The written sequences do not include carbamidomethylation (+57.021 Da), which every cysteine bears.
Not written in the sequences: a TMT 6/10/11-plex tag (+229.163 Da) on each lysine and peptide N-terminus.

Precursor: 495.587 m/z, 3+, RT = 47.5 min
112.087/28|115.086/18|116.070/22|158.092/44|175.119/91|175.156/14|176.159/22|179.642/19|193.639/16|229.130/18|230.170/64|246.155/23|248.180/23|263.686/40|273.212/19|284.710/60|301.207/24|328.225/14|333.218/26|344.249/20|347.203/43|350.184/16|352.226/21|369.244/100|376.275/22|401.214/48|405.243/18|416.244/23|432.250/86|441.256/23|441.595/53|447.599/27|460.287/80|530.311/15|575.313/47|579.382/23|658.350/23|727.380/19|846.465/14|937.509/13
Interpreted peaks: 175.119 (y1 +R) | 246.155 (y2 +A) | 347.203 (y3 +T) | 460.287 (y4 +L) | 575.313 (y5 +D) | 193.639 (b1^2 +R) | 158.092 (y1-17) | 229.130 (y2-17) | 658.350 (y6-64) | 579.382 (b3-17) | 333.218 (b4-98^2) | 112.087 (Imm-R-17) | 230.170 (whole tag)
Proposed peptide: RPLS(ph)M(ox)DLTAR (confidence 99%)
Mods: phosphorylation on S4 and oxidation on M5
Chemical formula: C56[13C]4H107N17[15N]O21PS
Intensity explained: 40%
Backbone bonds with an ion: 6 of 9
Protein: Uncharacterized protein KIAA1671 (KIAA1671, Q9BY89)
Protein's organism: Homo sapiens
Precursor neutral mass: 1483.739 Da
Order not fixed by the main ion series: P2-M5

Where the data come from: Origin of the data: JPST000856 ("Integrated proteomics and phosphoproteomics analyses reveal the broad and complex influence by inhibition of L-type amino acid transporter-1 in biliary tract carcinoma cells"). The sample material stems from Homo sapiens. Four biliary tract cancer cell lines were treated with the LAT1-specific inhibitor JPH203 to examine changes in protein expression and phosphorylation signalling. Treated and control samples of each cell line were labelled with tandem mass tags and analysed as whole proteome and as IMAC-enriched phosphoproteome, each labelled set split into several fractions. Sample conditions: strain: KKU-100; material: biliary tract cancer cells; extract: IMAC phosphopeptide enrichment. Digestion of the proteins employed trypsin. For these measurements the instrument was Q Exactive.